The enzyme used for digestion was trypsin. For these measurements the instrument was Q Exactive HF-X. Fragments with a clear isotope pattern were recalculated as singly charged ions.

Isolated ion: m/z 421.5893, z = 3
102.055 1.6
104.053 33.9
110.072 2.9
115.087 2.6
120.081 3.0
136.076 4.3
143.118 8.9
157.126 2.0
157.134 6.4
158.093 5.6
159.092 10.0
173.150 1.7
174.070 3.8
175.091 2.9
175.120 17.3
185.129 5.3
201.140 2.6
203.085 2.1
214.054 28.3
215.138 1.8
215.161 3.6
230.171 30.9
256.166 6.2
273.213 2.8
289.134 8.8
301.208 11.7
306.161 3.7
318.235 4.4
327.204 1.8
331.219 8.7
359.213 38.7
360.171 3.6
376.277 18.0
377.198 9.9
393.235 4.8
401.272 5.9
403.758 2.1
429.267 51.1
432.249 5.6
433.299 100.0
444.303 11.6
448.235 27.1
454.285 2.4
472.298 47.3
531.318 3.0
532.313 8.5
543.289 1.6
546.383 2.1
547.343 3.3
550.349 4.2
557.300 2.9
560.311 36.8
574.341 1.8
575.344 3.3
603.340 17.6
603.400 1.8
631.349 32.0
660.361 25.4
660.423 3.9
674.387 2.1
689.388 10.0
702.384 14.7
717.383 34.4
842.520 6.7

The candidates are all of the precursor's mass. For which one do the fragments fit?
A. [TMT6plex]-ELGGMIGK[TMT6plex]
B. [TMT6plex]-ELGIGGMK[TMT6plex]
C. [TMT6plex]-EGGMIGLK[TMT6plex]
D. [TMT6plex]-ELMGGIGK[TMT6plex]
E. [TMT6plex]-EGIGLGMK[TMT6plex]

D, which is [TMT6plex]-ELMGGIGK[TMT6plex]. Tally of matched b and y ions: 6 for A, 3 for B, 4 for C, 10 for D and 2 for E.

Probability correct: 99%
Marked peaks:
y1 +K[TMT6plex]	376.277
y2 +G	433.299
y3 +I	546.383
y4 +G	603.400
y5 +G	660.423
b1 +[TMT6plex]-E	359.213
b2 +L	472.298
b3 +M	603.340
b4 +G	660.361
b5 +G	717.383
b2-H2O	454.285
a1	331.219
a2	444.303
a3	575.344
a5	689.388
imm E	102.055
imm M	104.053
tag ion	230.171